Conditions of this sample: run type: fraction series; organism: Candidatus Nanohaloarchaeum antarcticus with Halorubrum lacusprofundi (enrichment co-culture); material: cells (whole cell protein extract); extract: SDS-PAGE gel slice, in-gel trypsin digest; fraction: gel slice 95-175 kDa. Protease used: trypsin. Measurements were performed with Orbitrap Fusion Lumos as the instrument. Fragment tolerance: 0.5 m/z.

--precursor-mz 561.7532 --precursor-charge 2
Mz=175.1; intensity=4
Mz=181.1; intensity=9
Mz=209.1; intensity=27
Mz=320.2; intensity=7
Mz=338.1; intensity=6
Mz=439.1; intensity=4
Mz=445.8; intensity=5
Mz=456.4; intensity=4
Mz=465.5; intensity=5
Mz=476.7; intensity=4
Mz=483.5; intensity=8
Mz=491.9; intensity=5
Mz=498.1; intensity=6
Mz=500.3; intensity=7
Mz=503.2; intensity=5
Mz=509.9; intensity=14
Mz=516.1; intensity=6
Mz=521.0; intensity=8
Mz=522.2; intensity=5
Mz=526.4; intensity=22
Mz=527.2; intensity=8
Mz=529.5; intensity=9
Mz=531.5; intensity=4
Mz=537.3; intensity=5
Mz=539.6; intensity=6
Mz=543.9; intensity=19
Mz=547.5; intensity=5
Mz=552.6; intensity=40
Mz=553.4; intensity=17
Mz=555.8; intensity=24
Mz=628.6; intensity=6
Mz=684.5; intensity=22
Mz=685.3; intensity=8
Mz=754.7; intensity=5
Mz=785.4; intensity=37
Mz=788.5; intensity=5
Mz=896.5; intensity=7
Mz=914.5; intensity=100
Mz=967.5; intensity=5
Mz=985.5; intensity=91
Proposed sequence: HAETSYVC[Carbamidomethyl]R (99%)
Modifications: carbamidomethylation on C8
Formula: C46H71N15O16S
Calculated monoisotopic mass: 1121.4924 Da
Precursor mass error: -0.5 ppm
Bonds covered: 7 of 8
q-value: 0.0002
Stretches of unproven order: Y6-V7
Peak identities:
Mz=175.1; intensity=4; label=y1
Mz=181.1; intensity=9; label=a2
Mz=209.1; intensity=27; label=b2
Mz=320.2; intensity=7; label=b3-H2O
Mz=338.1; intensity=6; label=b3
Mz=439.1; intensity=4; label=b4
Mz=445.8; intensity=5; label=unknown
Mz=456.4; intensity=4; label=unknown
Mz=465.5; intensity=5; label=unknown
Mz=476.7; intensity=4; label=unknown
Mz=483.5; intensity=8; label=unknown
Mz=491.9; intensity=5; label=unknown
Mz=498.1; intensity=6; label=unknown
Mz=500.3; intensity=7; label=unknown
Mz=503.2; intensity=5; label=unknown
Mz=509.9; intensity=14; label=unknown
Mz=516.1; intensity=6; label=unknown
Mz=521.0; intensity=8; label=unknown
Mz=522.2; intensity=5; label=unknown
Mz=526.4; intensity=22; label=b5
Mz=527.2; intensity=8; label=unknown
Mz=529.5; intensity=9; label=unknown
Mz=531.5; intensity=4; label=unknown
Mz=537.3; intensity=5; label=unknown
Mz=539.6; intensity=6; label=unknown
Mz=543.9; intensity=19; label=unknown
Mz=547.5; intensity=5; label=unknown
Mz=552.6; intensity=40; label=parent-H2O++
Mz=553.4; intensity=17; label=unknown
Mz=555.8; intensity=24; label=unknown
Mz=628.6; intensity=6; label=unknown
Mz=684.5; intensity=22; label=y5
Mz=685.3; intensity=8; label=y5 isotope
Mz=754.7; intensity=5; label=unknown
Mz=785.4; intensity=37; label=y6
Mz=788.5; intensity=5; label=b7
Mz=896.5; intensity=7; label=y7-H2O
Mz=914.5; intensity=100; label=y7
Mz=967.5; intensity=5; label=y8-H2O
Mz=985.5; intensity=91; label=y8